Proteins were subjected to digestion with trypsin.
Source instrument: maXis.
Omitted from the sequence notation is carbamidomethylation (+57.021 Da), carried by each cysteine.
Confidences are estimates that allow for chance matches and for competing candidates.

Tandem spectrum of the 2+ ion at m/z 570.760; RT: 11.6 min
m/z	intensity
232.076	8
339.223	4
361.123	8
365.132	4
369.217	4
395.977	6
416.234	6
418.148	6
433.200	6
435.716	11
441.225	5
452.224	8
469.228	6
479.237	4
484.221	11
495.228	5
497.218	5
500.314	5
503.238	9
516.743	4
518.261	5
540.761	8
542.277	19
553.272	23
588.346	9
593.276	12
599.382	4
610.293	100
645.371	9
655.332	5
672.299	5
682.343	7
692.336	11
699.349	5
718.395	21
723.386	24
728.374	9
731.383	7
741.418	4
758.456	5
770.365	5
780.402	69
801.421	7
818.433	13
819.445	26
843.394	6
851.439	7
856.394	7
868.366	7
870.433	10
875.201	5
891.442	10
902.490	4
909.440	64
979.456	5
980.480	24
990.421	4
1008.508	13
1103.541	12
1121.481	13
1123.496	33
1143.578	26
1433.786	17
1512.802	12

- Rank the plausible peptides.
  CAEGLGTNYR
Assignment confidence: 0.99

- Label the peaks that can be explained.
  b2+ (232.076); b3+ (361.123); y3+ (452.224); y4+ (553.272); y5-NH3+ (593.276); y5+ (610.293); y6+ (723.386); y7+ (780.402); y8-H2O+ (891.442); y8+ (909.440); y9+ (980.480)

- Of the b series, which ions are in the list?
  b2 and b3.